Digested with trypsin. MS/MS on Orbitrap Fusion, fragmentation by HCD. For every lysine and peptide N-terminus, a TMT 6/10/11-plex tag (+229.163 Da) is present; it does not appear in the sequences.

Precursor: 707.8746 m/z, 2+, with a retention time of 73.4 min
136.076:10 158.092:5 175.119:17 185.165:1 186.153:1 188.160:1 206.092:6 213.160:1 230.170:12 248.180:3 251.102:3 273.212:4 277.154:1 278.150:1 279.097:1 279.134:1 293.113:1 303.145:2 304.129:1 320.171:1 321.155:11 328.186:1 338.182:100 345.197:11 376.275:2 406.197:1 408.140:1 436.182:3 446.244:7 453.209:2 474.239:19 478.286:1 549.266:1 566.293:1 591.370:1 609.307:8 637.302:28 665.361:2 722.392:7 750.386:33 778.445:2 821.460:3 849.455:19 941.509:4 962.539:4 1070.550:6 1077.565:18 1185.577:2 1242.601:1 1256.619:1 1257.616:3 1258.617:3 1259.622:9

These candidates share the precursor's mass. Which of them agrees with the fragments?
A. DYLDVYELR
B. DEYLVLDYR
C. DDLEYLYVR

Option B. Counting the matched b and y ions gives 3 for A, 15 for B and 3 for C.

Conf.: firm, 99%
Fragment assignments:
mz,ion
338.182,y2
750.386,b4
637.302,b3
474.239,b2
849.455,b5
1077.565,b7
175.119,y1
230.170,whole tag
345.197,b1
321.155,y2-NH3
136.076,immonium Y
609.307,a3
722.392,a4
446.244,a2
1070.550,y8
158.092,y1-NH3
962.539,b6
941.509,y7
251.102,internal DY-CO
821.460,a5
436.182,y3-NH3
778.445,y6
665.361,y5
453.209,y3
293.113,internal EY
549.266,y4-NH3
320.171,y2-H2O
406.197,internal EYL
566.293,y4
213.160,internal LV
328.186,internal VLD
185.165,internal LV-CO
277.154,internal YL
279.097,internal DY